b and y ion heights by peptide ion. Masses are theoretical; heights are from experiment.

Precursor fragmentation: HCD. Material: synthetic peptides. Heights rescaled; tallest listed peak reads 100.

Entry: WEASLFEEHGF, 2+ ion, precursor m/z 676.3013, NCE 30
mz: 166.086 height: 7 label: y1
mz: 223.108 height: 2 label: y2
mz: 316.129 height: 79 label: b2
mz: 360.167 height: 61 label: y3
mz: 387.166 height: 20 label: b3
mz: 439.706 height: 1 label: y7++
mz: 474.198 height: 6 label: b4
mz: 489.209 height: 23 label: y4
mz: 587.282 height: 2 label: b5
mz: 618.252 height: 22 label: y5
mz: 765.320 height: 50 label: y6
mz: 878.404 height: 21 label: y7
mz: 965.436 height: 41 label: y8
mz: 1036.473 height: 100 label: y9
mz: 1129.495 height: 1 label: b9
mz: 1165.516 height: 27 label: y10

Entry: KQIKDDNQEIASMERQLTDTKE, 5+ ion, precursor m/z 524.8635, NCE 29
mz: 148.060 height: 37 label: y1
mz: 257.161 height: 4 label: b2
mz: 276.155 height: 13 label: y2
mz: 324.170 height: 1 label: b8+++
mz: 364.701 height: 1 label: b6++
mz: 367.184 height: 7 label: b9+++
mz: 370.245 height: 21 label: b3
mz: 377.203 height: 26 label: y3
mz: 417.540 height: 2 label: y10+++
mz: 421.722 height: 6 label: b7++
mz: 446.550 height: 2 label: y11+++
mz: 470.229 height: 2 label: y12+++
mz: 485.751 height: 25 label: b8++
mz: 492.230 height: 15 label: y4
mz: 495.764 height: 3 label: y8++
mz: 550.273 height: 100 label: b9++
mz: 560.286 height: 24 label: y9++
mz: 593.278 height: 9 label: y5
mz: 596.297 height: 2 label: b15+++
mz: 606.815 height: 31 label: b10++
mz: 625.806 height: 26 label: y10++
mz: 638.983 height: 7 label: b16+++
mz: 642.333 height: 13 label: b11++
mz: 669.322 height: 81 label: y11++
mz: 685.849 height: 5 label: b12++
mz: 704.840 height: 71 label: y12++
mz: 706.362 height: 4 label: y6
mz: 728.394 height: 3 label: b6
mz: 751.369 height: 2 label: b13++
mz: 761.383 height: 10 label: y13++

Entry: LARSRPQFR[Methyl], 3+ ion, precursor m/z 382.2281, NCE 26
mz: 185.128 height: 20 label: b2
mz: 189.135 height: 33 label: y1
mz: 281.161 height: 63 label: y4++
mz: 292.685 height: 99 label: b5++
mz: 336.203 height: 36 label: y2
mz: 341.230 height: 11 label: b3
mz: 359.211 height: 7 label: y5++
mz: 402.727 height: 75 label: y6++
mz: 405.241 height: 20 label: b7++
mz: 428.262 height: 4 label: b4
mz: 464.262 height: 29 label: y3
mz: 478.775 height: 24 label: b8++
mz: 480.778 height: 4 label: y7++
mz: 516.297 height: 9 label: y8++
mz: 561.314 height: 100 label: y4
mz: 584.363 height: 4 label: b5
mz: 681.415 height: 4 label: b6

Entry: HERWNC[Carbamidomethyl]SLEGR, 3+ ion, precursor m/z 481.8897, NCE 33
mz: 175.119 height: 12 label: y1
mz: 212.109 height: 6 label: b3++
mz: 232.140 height: 37 label: y2
mz: 267.109 height: 9 label: b2
mz: 305.148 height: 2 label: b4++
mz: 361.183 height: 25 label: y3
mz: 362.170 height: 13 label: b5++
mz: 423.210 height: 4 label: b3
mz: 442.185 height: 15 label: b6++
mz: 474.267 height: 26 label: y4
mz: 485.701 height: 18 label: b7++
mz: 542.243 height: 5 label: b8++
mz: 561.299 height: 29 label: y5
mz: 589.280 height: 32 label: y9++
mz: 606.764 height: 6 label: b9++
mz: 609.289 height: 1 label: b4
mz: 635.275 height: 2 label: b10++
mz: 653.802 height: 100 label: y10++
mz: 721.330 height: 14 label: y6
mz: 723.332 height: 7 label: b5
mz: 835.373 height: 5 label: y7
mz: 970.395 height: 2 label: b7
mz: 1021.452 height: 4 label: y8

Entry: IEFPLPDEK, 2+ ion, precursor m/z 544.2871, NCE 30
mz: 147.113 height: 12 label: y1
mz: 243.134 height: 100 label: b2
mz: 276.155 height: 11 label: y2
mz: 301.163 height: 3 label: y5++
mz: 349.690 height: 16 label: y6++
mz: 390.202 height: 8 label: b3
mz: 423.224 height: 34 label: y7++
mz: 488.235 height: 57 label: y4
mz: 601.319 height: 9 label: y5
mz: 698.372 height: 84 label: y6
mz: 845.440 height: 70 label: y7
mz: 974.483 height: 17 label: y8

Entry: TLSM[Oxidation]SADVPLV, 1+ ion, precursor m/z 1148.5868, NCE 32
mz: 215.139 height: 10 label: b2
mz: 231.170 height: 3 label: y2
mz: 302.171 height: 10 label: b3
mz: 328.223 height: 43 label: y3
mz: 427.292 height: 14 label: y4
mz: 449.206 height: 17 label: b4
mz: 536.238 height: 12 label: b5
mz: 722.303 height: 100 label: b7
mz: 821.371 height: 24 label: b8

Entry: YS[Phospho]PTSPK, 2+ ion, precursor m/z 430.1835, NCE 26
mz: 147.113 height: 5 label: y1
mz: 244.166 height: 24 label: y2
mz: 265.153 height: 12 label: y5++
mz: 331.069 height: 45 label: b2
mz: 331.198 height: 13 label: y3
mz: 432.245 height: 11 label: y4
mz: 529.298 height: 100 label: y5
mz: 696.296 height: 18 label: y6

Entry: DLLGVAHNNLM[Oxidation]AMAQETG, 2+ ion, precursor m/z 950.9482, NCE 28
mz: 177.087 height: 13 label: y2
mz: 229.118 height: 13 label: b2
mz: 306.130 height: 15 label: y3
mz: 342.202 height: 5 label: b3
mz: 399.224 height: 12 label: b4
mz: 434.188 height: 19 label: y4
mz: 498.292 height: 6 label: b5
mz: 505.225 height: 16 label: y5
mz: 524.283 height: 7 label: b10++
mz: 569.329 height: 4 label: b6
mz: 597.800 height: 44 label: b11++
mz: 633.319 height: 100 label: b12++
mz: 636.266 height: 5 label: y6
mz: 698.839 height: 19 label: b13++
mz: 706.388 height: 8 label: b7
mz: 707.303 height: 4 label: y7
mz: 734.358 height: 24 label: b14++
mz: 798.387 height: 5 label: b15++
mz: 820.431 height: 6 label: b8
mz: 862.908 height: 39 label: b16++
mz: 913.432 height: 10 label: b17++
mz: 934.474 height: 12 label: b9
mz: 1047.558 height: 24 label: b10
mz: 1194.594 height: 29 label: b11
mz: 1265.631 height: 27 label: b12
mz: 1396.671 height: 28 label: b13
mz: 1467.708 height: 20 label: b14

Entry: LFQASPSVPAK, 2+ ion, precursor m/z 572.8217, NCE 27
mz: 147.113 height: 6 label: y1
mz: 218.150 height: 4 label: y2
mz: 261.160 height: 48 label: b2
mz: 299.682 height: 13 label: y6++
mz: 315.203 height: 98 label: y3
mz: 343.198 height: 5 label: y7++
mz: 389.218 height: 37 label: b3
mz: 414.271 height: 4 label: y4
mz: 442.745 height: 27 label: y9++
mz: 460.255 height: 12 label: b4
mz: 501.303 height: 5 label: y5
mz: 516.280 height: 17 label: y10++
mz: 547.287 height: 7 label: b5
mz: 598.356 height: 63 label: y6
mz: 685.388 height: 64 label: y7
mz: 756.425 height: 100 label: y8
mz: 830.441 height: 4 label: b8
mz: 884.484 height: 77 label: y9
mz: 1031.552 height: 6 label: y10

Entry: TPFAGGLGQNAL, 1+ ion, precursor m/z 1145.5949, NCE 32
mz: 199.108 height: 38 label: b2
mz: 317.182 height: 18 label: y3
mz: 346.176 height: 91 label: b3
mz: 417.213 height: 91 label: b4
mz: 445.241 height: 12 label: y4
mz: 474.235 height: 42 label: b5
mz: 502.262 height: 15 label: y5
mz: 531.256 height: 99 label: b6
mz: 615.346 height: 20 label: y6
mz: 644.340 height: 100 label: b7
mz: 701.362 height: 35 label: b8
mz: 729.389 height: 34 label: y8
mz: 800.426 height: 18 label: y9
mz: 829.420 height: 59 label: b9
mz: 943.463 height: 45 label: b10
mz: 1014.500 height: 47 label: b11
mz: 1044.547 height: 28 label: y11

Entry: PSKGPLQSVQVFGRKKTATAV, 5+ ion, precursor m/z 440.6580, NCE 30
mz: 118.086 height: 52 label: y1
mz: 157.097 height: 7 label: b3++
mz: 185.092 height: 7 label: b2
mz: 189.123 height: 13 label: y2
mz: 234.134 height: 5 label: b5++
mz: 290.171 height: 5 label: y3
mz: 290.676 height: 19 label: b6++
mz: 311.194 height: 6 label: y9+++
mz: 313.187 height: 11 label: b3
mz: 354.706 height: 22 label: b7++
mz: 360.217 height: 1 label: y10+++
mz: 361.208 height: 1 label: y4
mz: 370.208 height: 8 label: b4
mz: 393.240 height: 2 label: y11+++
mz: 398.222 height: 50 label: b8++
mz: 447.756 height: 24 label: b9++
mz: 462.256 height: 2 label: y5
mz: 466.288 height: 18 label: y9++
mz: 511.785 height: 11 label: b10++
mz: 537.311 height: 5 label: b15+++
mz: 539.822 height: 100 label: y10++
mz: 561.319 height: 2 label: b11++
mz: 580.345 height: 19 label: b6
mz: 589.356 height: 80 label: y11++
mz: 590.351 height: 19 label: y6
mz: 637.371 height: 5 label: b18+++
mz: 653.385 height: 40 label: y12++
mz: 708.404 height: 13 label: b7
mz: 718.446 height: 2 label: y7
mz: 795.436 height: 8 label: b8
mz: 894.504 height: 5 label: b9
mz: 1078.637 height: 3 label: y10

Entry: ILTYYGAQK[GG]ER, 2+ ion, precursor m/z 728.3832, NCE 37
mz: 175.119 height: 18 label: y1
mz: 227.175 height: 36 label: b2
mz: 304.162 height: 5 label: y2
mz: 328.223 height: 13 label: b3
mz: 483.244 height: 4 label: y7++
mz: 546.299 height: 11 label: y3
mz: 674.358 height: 14 label: y4
mz: 745.395 height: 17 label: y5
mz: 802.417 height: 100 label: y6
mz: 910.467 height: 1 label: b8
mz: 965.480 height: 84 label: y7
mz: 1128.543 height: 36 label: y8
mz: 1229.591 height: 53 label: y9
mz: 1342.675 height: 7 label: y10

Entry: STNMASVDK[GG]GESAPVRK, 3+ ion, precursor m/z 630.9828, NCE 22
mz: 147.113 height: 2 label: y1
mz: 189.087 height: 18 label: b2
mz: 303.130 height: 13 label: b3
mz: 329.206 height: 2 label: y6++
mz: 434.170 height: 10 label: b4
mz: 499.335 height: 8 label: y4
mz: 505.208 height: 7 label: b5
mz: 543.307 height: 7 label: y9++
mz: 570.372 height: 5 label: y5
mz: 600.820 height: 9 label: y10++
mz: 650.354 height: 10 label: y11++
mz: 657.404 height: 4 label: y6
mz: 693.870 height: 54 label: y12++
mz: 729.389 height: 100 label: y13++
mz: 794.909 height: 43 label: y14++
mz: 851.931 height: 90 label: y15++

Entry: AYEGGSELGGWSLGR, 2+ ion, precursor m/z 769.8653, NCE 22
mz: 175.119 height: 7 label: y1
mz: 232.140 height: 31 label: y2
mz: 235.108 height: 55 label: b2
mz: 345.224 height: 10 label: y3
mz: 364.150 height: 24 label: b3
mz: 421.172 height: 7 label: b4
mz: 432.257 height: 38 label: y4
mz: 478.193 height: 7 label: b5
mz: 565.225 height: 10 label: b6
mz: 588.294 height: 7 label: y12++
mz: 618.336 height: 10 label: y5
mz: 652.815 height: 76 label: y13++
mz: 675.357 height: 28 label: y6
mz: 694.268 height: 17 label: b7
mz: 732.379 height: 100 label: y7
mz: 734.347 height: 14 label: y14++
mz: 807.352 height: 28 label: b8
mz: 845.463 height: 41 label: y8
mz: 864.373 height: 10 label: b9
mz: 921.395 height: 3 label: b10
mz: 974.505 height: 21 label: y9
mz: 1061.537 height: 17 label: y10
mz: 1107.474 height: 10 label: b11
mz: 1118.559 height: 14 label: y11
mz: 1175.580 height: 48 label: y12
mz: 1194.506 height: 3 label: b12
mz: 1304.623 height: 17 label: y13
mz: 1307.590 height: 3 label: b13